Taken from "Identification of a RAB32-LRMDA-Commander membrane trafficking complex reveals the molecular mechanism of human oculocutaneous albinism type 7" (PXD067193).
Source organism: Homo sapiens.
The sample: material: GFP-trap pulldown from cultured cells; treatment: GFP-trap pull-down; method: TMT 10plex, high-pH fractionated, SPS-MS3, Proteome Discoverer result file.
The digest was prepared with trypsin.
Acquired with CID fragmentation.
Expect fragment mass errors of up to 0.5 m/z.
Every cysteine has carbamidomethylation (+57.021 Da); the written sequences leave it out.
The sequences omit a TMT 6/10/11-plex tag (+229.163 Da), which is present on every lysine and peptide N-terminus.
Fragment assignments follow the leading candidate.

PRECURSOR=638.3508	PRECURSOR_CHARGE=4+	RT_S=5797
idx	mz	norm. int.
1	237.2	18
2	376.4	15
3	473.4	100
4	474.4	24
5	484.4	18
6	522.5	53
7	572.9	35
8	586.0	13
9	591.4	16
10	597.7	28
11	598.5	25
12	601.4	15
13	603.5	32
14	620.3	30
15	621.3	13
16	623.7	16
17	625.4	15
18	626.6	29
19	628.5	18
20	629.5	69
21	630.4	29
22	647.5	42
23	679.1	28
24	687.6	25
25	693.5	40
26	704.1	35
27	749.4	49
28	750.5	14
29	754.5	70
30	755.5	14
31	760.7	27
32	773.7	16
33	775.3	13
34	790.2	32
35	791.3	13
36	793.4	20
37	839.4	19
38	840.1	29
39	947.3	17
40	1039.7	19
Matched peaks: 237.2 is y2^2, 376.4 is y1, 473.4 is y2, 474.4 is y2+i, 522.5 is y8^2, 572.9 is y9^2, 601.4 is y3, 620.3 is a4 or y10-H2O^2, 629.5 is y10^2, 647.5 is b10^2, 679.1 is y11^2, 704.1 is b11^2, 749.4 is b5, 750.5 is b5+i, 754.5 is b12^2, 760.7 is y12^2, 839.4 is b14^2, 947.3 is b16^2, 1039.7 is b18^2
Leading candidate: ESTTTPGQYVLTGLQSGQPK
P(correct): 90%
Modifications: only the fixed ones; Formula: C106[13C]8H186N26[15N]2O37; Theoretical neutral mass: 2549.3743 Da; Precursor error: -0.1 ppm; Share of listed intensity explained: 60%; Cleavages seen: 11 of 19; Source protein: SHC-transforming protein 1 (SHC1, P29353); Residues: 512-531; Neutral mass: 2549.374 Da; Order not fixed by the main ion series: E1-T5, P6-Q8, G13-L14, Q15-S16